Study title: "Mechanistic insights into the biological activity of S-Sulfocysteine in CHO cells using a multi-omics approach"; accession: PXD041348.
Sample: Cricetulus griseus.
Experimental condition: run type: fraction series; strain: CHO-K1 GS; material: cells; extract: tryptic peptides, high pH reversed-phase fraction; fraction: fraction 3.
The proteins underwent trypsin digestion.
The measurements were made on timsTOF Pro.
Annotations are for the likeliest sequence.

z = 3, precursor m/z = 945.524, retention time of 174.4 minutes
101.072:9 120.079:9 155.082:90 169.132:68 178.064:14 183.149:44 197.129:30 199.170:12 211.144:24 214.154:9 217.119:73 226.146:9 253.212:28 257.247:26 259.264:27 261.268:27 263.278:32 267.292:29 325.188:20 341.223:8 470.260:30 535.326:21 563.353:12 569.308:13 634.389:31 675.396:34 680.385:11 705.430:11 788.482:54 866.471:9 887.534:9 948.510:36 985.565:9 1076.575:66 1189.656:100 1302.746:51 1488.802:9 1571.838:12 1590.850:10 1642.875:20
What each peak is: 217.119 y2 +PT | 470.260 y5 +PGV | 675.396 b3 +(tmtpro)-LQE | 788.482 b4 +L | 948.510 b5 +C(cam) | 1076.575 b6 +Q | 1189.656 b7 +I | 1302.746 b8 +L | 1488.802 b10 +GE | 1571.838 b11-H2O | 1642.875 b12-H2O | 155.082 int PG | 169.132 int PV-CO | 183.149 int PL-CO | 197.129 int PV | 211.144 int PL | 325.188 int PVQ | 535.326 int PVQPL | 563.353 int PLVPGV | 634.389 int PVQPLV | 101.072 Imm-Q
First choice: (tmtpro)-LQELC(cam)QILGETAAPVQPLVPGVPT (confidence 0.90)
Bonds covered: 9 of 23; Precursor neutral mass: 2833.550 Da; Residues whose order the peaks leave open: L1-E3, G9-E10, T11-V19, P20-V22, P23-T24